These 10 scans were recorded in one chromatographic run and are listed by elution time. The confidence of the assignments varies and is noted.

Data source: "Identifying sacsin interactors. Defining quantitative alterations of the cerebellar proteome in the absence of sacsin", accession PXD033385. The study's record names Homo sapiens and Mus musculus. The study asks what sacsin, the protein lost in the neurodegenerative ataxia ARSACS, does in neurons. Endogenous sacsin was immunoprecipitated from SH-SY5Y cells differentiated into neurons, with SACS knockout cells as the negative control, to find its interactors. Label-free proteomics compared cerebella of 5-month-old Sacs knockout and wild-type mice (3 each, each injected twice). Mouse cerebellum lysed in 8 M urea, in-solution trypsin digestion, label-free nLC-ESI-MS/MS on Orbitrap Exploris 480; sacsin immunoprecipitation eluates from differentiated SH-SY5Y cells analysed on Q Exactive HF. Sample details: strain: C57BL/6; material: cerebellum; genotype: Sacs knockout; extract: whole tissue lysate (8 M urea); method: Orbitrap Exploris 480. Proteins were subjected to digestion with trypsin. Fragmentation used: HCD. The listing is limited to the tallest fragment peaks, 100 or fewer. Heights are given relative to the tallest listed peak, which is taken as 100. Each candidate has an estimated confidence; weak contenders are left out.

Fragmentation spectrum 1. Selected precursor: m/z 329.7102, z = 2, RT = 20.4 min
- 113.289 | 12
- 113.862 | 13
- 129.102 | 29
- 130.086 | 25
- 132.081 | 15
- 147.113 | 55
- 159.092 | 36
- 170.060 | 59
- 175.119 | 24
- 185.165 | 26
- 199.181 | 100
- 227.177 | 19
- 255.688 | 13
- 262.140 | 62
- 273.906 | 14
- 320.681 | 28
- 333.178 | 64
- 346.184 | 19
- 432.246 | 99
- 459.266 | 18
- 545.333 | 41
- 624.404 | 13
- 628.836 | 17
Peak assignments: {"y5": 432.25, "y6 +L": 545.33, "b2 +LL": 227.18, "a2": 199.18}
Proposed peptides:
* LLAAIAS | 0.75

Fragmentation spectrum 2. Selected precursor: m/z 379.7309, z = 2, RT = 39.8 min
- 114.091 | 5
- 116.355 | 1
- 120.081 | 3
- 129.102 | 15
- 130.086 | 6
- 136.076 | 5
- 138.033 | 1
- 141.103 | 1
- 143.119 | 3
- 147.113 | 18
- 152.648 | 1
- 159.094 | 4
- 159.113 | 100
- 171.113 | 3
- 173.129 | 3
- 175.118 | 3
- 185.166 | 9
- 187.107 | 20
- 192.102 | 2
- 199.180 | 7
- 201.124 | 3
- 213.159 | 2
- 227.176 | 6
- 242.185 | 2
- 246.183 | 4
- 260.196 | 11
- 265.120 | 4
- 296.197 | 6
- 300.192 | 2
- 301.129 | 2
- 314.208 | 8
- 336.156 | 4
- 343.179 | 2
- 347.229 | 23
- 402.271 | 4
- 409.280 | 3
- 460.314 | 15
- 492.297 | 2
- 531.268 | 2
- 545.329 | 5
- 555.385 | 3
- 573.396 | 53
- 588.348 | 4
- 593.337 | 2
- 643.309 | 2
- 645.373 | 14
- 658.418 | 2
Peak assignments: {"y1 +K": 147.11, "y2 +V": 246.18, "y4 +GV": 402.27, "y5 +W": 588.35, "y6 +G": 645.37, "b2 +LG": 171.11, "y1-H2O": 129.10, "y1-NH3": 130.09, "a2": 143.12, "imm W": 159.09}
Proposed peptides:
* LGWGVVK | 0.90
Calculated mass: 757.4487 Da
Bond coverage: 5 of 6

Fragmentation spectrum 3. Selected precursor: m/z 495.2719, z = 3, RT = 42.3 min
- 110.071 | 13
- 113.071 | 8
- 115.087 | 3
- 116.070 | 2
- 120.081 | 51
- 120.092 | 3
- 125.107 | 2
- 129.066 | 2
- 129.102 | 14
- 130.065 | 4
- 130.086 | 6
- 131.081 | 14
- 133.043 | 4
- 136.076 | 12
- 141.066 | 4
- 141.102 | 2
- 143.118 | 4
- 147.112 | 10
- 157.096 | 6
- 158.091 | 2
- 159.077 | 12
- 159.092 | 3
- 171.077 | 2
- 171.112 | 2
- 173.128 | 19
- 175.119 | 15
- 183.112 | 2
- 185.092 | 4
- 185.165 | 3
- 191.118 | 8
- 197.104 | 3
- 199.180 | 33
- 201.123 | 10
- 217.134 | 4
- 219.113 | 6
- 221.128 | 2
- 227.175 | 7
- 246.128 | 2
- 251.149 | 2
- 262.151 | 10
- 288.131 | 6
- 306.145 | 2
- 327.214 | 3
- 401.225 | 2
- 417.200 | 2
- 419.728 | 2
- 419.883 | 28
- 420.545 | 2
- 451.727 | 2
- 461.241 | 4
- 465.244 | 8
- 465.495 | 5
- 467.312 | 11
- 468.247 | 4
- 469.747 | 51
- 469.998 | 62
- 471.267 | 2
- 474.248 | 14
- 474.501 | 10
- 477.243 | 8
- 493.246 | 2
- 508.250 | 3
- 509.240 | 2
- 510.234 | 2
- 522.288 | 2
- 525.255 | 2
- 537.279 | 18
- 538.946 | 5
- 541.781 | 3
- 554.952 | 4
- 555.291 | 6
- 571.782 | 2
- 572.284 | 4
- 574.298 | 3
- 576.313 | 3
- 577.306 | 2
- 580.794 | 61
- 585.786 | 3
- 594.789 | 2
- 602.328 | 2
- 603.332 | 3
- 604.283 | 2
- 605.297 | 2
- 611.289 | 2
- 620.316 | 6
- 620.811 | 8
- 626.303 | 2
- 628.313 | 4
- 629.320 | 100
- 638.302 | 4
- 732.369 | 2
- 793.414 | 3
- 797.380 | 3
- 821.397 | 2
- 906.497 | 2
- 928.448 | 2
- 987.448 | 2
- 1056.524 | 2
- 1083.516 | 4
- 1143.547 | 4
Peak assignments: {"y1 +R": 175.12, "y5": 732.37, "y9^2": 537.28, "y10^2 +S": 580.79, "y11^2 +P": 629.32, "y11^3": 419.88, "b2 +LI": 227.18, "y1-NH3": 158.09, "y9-NH3": 1056.52, "y10-NH3": 1143.55, "y10-NH3^2": 572.28, "y11-H2O^2": 620.32, "y11-NH3^2": 620.81, "a2": 199.18, "imm W": 159.09}
Proposed peptides:
* LIPSGAGREWLER | 0.99
Calculated mass: 1482.7943 Da
Bond coverage: 5 of 12

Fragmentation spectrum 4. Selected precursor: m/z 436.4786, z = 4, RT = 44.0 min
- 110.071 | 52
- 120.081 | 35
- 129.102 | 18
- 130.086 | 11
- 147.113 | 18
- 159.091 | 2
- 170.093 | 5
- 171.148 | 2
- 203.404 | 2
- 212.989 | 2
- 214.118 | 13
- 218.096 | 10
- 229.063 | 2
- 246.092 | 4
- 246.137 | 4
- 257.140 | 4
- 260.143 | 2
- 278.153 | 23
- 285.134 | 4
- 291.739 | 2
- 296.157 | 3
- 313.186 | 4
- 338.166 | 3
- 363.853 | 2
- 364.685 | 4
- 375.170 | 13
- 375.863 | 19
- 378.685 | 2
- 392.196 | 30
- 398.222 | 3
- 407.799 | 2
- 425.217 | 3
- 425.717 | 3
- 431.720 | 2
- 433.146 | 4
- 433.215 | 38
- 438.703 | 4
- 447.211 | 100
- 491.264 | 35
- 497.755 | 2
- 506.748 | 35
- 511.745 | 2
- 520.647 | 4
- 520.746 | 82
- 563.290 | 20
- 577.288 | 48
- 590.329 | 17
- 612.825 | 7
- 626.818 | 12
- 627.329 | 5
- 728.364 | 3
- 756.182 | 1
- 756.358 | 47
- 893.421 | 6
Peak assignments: {"y1 +K": 147.11, "y2 +M": 278.15, "y3 +N": 392.20, "y4 +V": 491.26, "y4^2": 246.14, "y5 +V": 590.33, "b3 +FRE": 433.22, "b5 +WH": 756.36, "b5^2": 378.69, "b6 +H": 893.42, "b6^2": 447.21, "b7^2 +F": 520.75, "b8^2 +L": 577.29, "b9^2 +V": 626.82, "y1-H2O": 129.10, "y1-NH3": 130.09, "y2-H2O": 260.14, "y3-NH3": 375.17, "b6-NH3^2": 438.70, "b7-H2O^2": 511.75, "a5": 728.36, "int(VN)": 214.12, "int(NM-CO)": 218.10, "int(NM)": 246.09, "int(HF-CO)": 257.14, "int(HF)": 285.13, "int(VVN)": 313.19, "imm H": 110.07, "imm F": 120.08, "imm W": 159.09}
Proposed peptides:
* FREWHHFLVVNMK | 0.99
Calculated mass: 1741.8875 Da
Bond coverage: 9 of 12
Protein: Phosphatidylethanolamine-binding protein 1 (Pebp1, P70296)

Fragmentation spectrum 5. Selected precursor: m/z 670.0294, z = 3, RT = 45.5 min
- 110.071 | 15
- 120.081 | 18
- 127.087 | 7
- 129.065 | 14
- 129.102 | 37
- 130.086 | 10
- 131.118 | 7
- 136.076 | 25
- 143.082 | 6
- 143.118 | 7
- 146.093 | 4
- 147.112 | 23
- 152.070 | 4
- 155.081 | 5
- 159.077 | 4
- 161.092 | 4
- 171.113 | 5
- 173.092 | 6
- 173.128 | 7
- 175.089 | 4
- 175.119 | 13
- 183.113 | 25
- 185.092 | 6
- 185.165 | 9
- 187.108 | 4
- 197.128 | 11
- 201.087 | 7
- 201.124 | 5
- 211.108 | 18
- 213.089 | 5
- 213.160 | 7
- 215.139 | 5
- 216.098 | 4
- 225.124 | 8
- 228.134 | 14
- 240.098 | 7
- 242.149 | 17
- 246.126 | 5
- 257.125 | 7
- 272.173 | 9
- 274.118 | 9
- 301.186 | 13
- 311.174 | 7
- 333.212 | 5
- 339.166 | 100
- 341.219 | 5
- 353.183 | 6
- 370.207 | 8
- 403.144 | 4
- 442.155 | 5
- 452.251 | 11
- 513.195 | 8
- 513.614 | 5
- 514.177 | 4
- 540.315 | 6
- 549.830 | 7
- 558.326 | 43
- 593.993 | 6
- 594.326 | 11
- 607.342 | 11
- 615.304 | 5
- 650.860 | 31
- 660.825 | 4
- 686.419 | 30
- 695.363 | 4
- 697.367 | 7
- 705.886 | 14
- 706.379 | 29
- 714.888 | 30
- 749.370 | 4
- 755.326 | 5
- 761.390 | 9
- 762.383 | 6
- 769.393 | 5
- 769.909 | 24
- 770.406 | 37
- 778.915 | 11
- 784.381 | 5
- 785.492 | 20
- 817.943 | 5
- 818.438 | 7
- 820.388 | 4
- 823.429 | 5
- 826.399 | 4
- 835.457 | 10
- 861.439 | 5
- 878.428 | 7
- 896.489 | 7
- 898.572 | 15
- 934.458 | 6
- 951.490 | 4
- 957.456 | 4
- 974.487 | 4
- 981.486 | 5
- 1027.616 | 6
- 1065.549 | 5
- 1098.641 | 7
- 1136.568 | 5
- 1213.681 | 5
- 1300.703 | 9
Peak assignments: {"y1 +K": 147.11, "y3 +SV": 333.21, "y6 +PGA": 558.33, "y7 +K": 686.42, "y8 +V": 785.49, "y9 +L": 898.57, "y10 +E": 1027.62, "y11 +A": 1098.64, "y11^2": 549.83, "y12 +D": 1213.68, "y12^2": 607.34, "y13 +S": 1300.70, "y13^2": 650.86, "y14^2 +Q": 714.89, "y15^2 +Q": 778.92, "y16^2 +L": 835.46, "b2 +(pyro)-QV": 211.11, "b3 +Q": 339.17, "b4 +L": 452.25, "y1-H2O": 129.10, "y1-NH3": 130.09, "y6-H2O": 540.32, "y14-H2O^2": 705.89, "y14-NH3^2": 706.38, "y15-H2O^2": 769.91, "y15-NH3^2": 770.41, "a2": 183.11, "a3": 311.17, "int(PG-CO)": 127.09, "int(GA)": 129.07, "int(PG)": 155.08, "int(AS)": 159.08, "int(AE-CO)": 173.09, "int(LV-CO)": 185.17, "int(SV)": 187.11, "int(AE)": 201.09, "int(LV)": 213.16, "int(QS)": 216.10, "int(VQ)": 228.13, "int(QL)": 242.15, "int(QQ)": 257.13, "int(VQL)": 341.22, "int(QLQ)": 370.21, "int(SDAE)": 403.14}
Proposed peptides:
* (pyro)-QVQLQQSDAELVKPGASVK | 0.99
Calculated mass: 2007.0637 Da
Bond coverage: 14 of 18

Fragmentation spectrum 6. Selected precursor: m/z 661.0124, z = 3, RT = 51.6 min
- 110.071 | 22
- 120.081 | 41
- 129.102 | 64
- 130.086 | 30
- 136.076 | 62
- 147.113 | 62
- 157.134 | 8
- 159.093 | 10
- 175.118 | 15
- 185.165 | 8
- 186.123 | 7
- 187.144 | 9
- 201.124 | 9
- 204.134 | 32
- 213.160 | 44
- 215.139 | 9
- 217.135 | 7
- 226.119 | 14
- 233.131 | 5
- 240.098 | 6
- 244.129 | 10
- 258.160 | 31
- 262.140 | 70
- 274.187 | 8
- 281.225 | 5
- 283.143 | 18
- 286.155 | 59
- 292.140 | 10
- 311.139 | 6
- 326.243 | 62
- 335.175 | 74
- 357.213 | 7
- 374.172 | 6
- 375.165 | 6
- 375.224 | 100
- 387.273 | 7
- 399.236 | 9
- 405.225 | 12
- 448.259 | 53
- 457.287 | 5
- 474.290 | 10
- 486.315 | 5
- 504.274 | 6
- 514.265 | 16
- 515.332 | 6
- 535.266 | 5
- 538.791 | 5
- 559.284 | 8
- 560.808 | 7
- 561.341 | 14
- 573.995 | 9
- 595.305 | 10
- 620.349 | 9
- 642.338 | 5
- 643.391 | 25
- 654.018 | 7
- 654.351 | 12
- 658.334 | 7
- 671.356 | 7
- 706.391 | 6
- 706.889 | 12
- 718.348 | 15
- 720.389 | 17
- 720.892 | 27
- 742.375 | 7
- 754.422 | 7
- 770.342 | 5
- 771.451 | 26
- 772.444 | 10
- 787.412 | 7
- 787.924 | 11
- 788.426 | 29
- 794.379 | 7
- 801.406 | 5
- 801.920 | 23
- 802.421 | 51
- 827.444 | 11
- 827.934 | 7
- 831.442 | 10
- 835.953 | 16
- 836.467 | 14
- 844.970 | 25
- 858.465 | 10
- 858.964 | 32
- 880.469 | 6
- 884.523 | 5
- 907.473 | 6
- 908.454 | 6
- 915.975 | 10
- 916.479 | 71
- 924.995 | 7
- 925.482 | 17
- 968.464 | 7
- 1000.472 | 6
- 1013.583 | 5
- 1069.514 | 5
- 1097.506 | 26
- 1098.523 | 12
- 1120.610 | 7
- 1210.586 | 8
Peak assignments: {"y1 +R": 175.12, "y2 +V": 274.19, "y3 +I": 387.27, "y4 +Q": 515.33, "y5 +Q": 643.39, "y6 +Q": 771.45, "y7 +I": 884.52, "y8 +E": 1013.58, "y10^2 +PE": 620.35, "y13^2 +QRF": 835.95, "b2 +FY": 311.14, "b4 +QR": 595.31, "b5 +F": 742.38, "b7 +PE": 968.46, "b8 +E": 1097.51, "b9 +I": 1210.59, "y6-NH3": 754.42, "y13-NH3^2": 827.44, "a2": 283.14, "a8": 1069.51, "imm F": 120.08, "imm Y": 136.08}
Proposed peptides:
* FYQRFPEEIQQQIVR | 0.99
Calculated mass: 1980.0217 Da
Bond coverage: 11 of 14

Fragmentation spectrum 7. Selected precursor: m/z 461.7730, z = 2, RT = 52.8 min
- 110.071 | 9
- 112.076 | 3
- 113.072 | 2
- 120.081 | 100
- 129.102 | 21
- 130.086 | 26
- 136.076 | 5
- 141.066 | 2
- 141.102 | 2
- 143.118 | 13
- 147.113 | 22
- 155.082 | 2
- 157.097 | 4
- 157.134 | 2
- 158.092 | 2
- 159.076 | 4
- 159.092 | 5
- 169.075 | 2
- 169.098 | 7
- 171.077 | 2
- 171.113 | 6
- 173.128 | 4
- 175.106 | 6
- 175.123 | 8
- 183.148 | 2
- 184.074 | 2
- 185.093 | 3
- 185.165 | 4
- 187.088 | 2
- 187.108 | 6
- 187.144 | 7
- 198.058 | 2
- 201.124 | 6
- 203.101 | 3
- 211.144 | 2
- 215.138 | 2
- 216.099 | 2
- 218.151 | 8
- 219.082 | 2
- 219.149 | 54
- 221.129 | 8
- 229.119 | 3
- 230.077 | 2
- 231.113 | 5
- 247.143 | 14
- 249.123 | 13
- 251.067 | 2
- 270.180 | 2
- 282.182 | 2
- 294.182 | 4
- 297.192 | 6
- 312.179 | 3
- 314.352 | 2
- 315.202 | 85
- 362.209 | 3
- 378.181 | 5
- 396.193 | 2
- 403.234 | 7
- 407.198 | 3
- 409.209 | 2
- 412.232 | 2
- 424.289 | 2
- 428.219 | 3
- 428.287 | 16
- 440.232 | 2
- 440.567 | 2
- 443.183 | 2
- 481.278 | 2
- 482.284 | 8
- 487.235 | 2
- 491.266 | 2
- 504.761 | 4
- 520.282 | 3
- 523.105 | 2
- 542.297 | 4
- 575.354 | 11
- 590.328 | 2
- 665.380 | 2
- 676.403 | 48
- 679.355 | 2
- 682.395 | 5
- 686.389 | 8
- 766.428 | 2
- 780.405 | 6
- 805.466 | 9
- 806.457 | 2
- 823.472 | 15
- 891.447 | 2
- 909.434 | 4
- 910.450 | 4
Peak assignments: {"y1 +K": 147.11, "y2 +A": 218.15, "y3 +P": 315.20, "y4 +L": 428.29, "y5 +F": 575.35, "y6 +T": 676.40, "y7 +F": 823.47, "b2 +VF": 247.14, "y1-H2O": 129.10, "y1-NH3": 130.09, "y2-NH3": 201.12, "y3-H2O": 297.19, "y7-H2O": 805.47, "y7-H2O^2": 403.23, "b5-H2O": 590.33, "a2": 219.15, "int(PA-CO)": 141.10, "int(PA)": 169.10, "int(LP-CO)": 183.15, "int(LP)": 211.14, "int(FT-CO)": 221.13, "int(FT-H2O)": 231.11, "int(FT)": 249.12, "int(LPA)": 282.18, "int(TFL)": 362.21, "int(FTF-H2O)": 378.18, "int(FTF)": 396.19, "imm F": 120.08}
Proposed peptides:
* VFTFLPAK | 0.99
Calculated mass: 921.5324 Da
Bond coverage: 7 of 7
Protein: F-box only protein 22 (Fbxo22, Q78JE5)

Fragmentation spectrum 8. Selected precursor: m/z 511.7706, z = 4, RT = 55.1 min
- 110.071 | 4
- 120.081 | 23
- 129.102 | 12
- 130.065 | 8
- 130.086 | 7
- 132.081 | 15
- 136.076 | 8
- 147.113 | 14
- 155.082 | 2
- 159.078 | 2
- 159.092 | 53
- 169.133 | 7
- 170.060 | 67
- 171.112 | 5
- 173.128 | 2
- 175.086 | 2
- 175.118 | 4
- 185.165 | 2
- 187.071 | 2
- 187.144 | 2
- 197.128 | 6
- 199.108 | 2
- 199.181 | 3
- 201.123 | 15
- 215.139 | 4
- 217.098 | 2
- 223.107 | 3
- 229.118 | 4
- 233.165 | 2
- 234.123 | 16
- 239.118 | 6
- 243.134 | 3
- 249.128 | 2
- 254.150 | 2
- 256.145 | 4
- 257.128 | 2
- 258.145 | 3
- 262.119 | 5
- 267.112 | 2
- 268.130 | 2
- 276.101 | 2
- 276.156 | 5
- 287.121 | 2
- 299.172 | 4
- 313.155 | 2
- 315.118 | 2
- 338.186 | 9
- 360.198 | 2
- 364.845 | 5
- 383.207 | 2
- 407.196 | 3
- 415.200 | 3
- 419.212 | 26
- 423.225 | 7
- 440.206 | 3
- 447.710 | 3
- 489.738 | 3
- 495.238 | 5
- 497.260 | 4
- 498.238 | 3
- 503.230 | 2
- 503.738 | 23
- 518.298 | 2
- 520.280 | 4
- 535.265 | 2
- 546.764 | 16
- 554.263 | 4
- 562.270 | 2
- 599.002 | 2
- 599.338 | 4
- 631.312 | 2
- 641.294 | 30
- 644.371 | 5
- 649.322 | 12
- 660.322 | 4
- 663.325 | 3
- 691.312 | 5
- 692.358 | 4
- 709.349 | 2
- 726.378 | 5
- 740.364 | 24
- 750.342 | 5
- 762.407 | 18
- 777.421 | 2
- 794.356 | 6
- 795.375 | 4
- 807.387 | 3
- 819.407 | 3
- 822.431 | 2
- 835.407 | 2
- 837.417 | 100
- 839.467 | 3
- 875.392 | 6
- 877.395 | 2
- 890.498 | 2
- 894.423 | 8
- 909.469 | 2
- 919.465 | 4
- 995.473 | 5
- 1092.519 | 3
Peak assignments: {"y1 +R": 175.12, "y3 +QG": 360.20, "y4 +H": 497.26, "y4^2": 249.13, "y5 +Y": 660.32, "y6 +F": 807.39, "y7 +S": 894.42, "y7^2": 447.71, "y8 +T": 995.47, "y8^2": 498.24, "y9 +P": 1092.52, "y9^2": 546.76, "y9^3": 364.85, "b2 +IG": 171.11, "b3 +Q": 299.17, "b7": 726.38, "b8 +I": 839.47, "y7-NH3": 877.40, "b7-NH3": 709.35, "b8-NH3": 822.43, "imm H": 110.07, "imm F": 120.08, "imm Y": 136.08}
Proposed peptides:
* IGQLQGEIIPTSFYHQGR | 0.99
Calculated mass: 2043.0538 Da
Bond coverage: 12 of 17

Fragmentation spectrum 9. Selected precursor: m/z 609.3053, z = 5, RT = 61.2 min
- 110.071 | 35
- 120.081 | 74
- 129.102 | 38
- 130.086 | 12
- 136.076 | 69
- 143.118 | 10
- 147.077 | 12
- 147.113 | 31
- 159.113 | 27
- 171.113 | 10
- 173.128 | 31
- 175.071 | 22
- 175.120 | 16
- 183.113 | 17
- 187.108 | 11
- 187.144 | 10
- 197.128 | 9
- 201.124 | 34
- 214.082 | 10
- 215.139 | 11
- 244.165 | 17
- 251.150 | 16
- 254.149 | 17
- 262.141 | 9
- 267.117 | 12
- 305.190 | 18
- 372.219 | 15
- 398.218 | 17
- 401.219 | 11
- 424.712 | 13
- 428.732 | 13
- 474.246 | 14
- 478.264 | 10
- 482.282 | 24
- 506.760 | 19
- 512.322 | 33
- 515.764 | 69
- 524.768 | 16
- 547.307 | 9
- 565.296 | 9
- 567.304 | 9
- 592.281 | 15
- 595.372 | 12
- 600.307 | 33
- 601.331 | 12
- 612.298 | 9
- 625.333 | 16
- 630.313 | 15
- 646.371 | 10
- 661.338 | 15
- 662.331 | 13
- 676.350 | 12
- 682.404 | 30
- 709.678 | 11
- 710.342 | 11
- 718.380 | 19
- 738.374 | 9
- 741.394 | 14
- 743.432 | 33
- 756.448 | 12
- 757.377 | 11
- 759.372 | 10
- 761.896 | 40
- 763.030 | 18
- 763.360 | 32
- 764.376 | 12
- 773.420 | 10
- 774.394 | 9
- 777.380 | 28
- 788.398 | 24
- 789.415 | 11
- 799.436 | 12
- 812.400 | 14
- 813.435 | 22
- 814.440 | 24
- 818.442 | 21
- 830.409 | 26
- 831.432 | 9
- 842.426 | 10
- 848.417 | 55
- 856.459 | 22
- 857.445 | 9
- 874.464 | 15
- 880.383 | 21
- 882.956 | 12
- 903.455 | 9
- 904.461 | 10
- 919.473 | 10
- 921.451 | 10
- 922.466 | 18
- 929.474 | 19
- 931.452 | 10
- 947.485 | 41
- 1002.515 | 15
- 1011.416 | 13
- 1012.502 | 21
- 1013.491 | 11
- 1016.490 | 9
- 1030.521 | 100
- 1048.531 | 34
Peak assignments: {"y1 +K": 147.11, "y2 +D": 262.14, "y6": 738.37, "y8 +MF": 1016.49, "y16^2": 1013.49, "y17^3 +T": 709.68, "y18^3 +C(cam)": 763.03, "b4": 512.32, "b5^2 +P": 305.19, "b6 +F": 756.45, "b16^3": 676.35, "y1-H2O": 129.10, "y1-NH3": 130.09, "imm H": 110.07, "imm F": 120.08, "imm Y": 136.08, "y18^3 iso1": 763.36}
Proposed peptides:
* LRLEPFC(cam)TQRPYTVHQMFYEALDK | 0.90
Calculated mass: 3041.4892 Da
Bond coverage: 9 of 23
Protein: Long-chain-fatty-acid--CoA ligase ACSBG1 (Acsbg1, Q99PU5)

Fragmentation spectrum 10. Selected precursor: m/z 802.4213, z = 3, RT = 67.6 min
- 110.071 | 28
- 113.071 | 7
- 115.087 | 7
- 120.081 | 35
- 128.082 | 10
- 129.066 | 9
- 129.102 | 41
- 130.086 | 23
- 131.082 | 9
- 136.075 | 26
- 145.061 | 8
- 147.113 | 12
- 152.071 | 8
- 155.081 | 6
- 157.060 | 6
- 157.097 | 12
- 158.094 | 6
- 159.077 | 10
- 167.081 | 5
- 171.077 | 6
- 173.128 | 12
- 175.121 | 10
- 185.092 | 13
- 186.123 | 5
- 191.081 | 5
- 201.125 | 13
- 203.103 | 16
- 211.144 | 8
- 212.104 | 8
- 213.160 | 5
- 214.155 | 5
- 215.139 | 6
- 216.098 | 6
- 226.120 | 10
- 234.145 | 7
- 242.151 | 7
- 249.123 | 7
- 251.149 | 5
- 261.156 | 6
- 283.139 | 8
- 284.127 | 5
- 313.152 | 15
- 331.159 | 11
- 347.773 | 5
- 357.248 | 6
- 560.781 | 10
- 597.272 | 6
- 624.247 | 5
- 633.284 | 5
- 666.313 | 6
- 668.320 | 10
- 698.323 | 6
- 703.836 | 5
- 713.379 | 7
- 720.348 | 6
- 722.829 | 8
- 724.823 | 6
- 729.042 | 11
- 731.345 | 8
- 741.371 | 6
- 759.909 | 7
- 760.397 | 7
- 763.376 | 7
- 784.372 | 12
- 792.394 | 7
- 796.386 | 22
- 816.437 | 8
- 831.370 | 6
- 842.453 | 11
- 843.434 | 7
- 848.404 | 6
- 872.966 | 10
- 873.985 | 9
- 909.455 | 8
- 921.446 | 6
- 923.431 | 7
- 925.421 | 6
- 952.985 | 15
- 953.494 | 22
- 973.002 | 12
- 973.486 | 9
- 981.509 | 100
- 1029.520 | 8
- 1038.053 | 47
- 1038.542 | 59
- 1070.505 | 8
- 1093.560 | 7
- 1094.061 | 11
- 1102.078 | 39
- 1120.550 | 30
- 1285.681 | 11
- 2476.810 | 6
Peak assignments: {"y1 +R": 175.12, "y4 +QMY": 597.27, "y5 +A": 668.32, "y6 +Q": 796.39, "y7 +L": 909.46, "y9 +PN": 1120.55, "y9^2": 560.78, "y12^2 +RLE": 759.91, "y13^2 +L": 816.44, "y14^2 +L": 872.97, "y15^2 +C(cam)": 952.99, "y16^2 +G": 981.51, "y17^2 +I": 1038.05, "y18^2 +Q": 1102.08, "b2 +TT": 203.10, "b3 +Q": 331.16, "b11": 1285.68, "y1-NH3": 158.09, "y16-NH3^2": 973.00, "y17-NH3^2": 1029.52, "y18-NH3^2": 1093.56, "b2-H2O": 185.09, "b3-H2O": 313.15, "int(PN)": 212.10, "int(QI-CO)": 214.16, "int(QI)": 242.15, "imm Y": 136.08, "y15^2 iso1": 953.49, "y18-NH3^2 iso1": 1094.06}
Proposed peptides:
* TTQIGC(cam)LLRLEPNLQAQMYR | 0.99
Calculated mass: 2404.2355 Da
Bond coverage: 13 of 19